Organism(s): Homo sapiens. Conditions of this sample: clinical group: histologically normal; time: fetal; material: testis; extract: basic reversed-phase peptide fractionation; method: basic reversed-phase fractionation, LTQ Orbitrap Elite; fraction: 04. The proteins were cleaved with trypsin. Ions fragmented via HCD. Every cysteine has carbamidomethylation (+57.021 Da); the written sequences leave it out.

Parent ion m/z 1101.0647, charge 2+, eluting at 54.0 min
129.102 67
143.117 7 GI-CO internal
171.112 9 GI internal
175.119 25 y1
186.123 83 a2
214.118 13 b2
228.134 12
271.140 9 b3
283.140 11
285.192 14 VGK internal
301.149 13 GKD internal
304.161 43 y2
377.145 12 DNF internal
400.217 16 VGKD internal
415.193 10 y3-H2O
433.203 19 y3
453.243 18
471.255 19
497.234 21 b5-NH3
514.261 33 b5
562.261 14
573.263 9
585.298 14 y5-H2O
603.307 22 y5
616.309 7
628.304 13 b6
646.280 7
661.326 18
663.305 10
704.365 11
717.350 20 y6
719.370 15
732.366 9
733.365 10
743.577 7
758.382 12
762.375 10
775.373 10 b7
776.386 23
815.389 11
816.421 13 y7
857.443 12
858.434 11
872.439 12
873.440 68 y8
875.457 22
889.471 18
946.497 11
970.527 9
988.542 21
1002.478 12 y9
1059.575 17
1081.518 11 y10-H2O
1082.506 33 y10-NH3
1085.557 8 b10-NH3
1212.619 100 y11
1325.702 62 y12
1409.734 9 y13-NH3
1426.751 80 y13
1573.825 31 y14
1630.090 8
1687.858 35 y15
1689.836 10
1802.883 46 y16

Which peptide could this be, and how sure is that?
  [+43.0058]-AVGKDNFTLIPEGVNGIEER, probability 99%

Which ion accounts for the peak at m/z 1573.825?
m/z 1573.825 is identified as y14, representing the last 14 residues (FTLIPEGVNGIEER), charge 1+.

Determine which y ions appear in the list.
y1, y2, y3, y5, y6, y7, y8, y9, y11, y12, y13, y14, y15 and y16.

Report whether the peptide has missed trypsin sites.
Cleavage was missed after K4, for a total of 1.

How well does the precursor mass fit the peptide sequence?
m/z (calc) = 1101.0635; error = +1.1 ppm.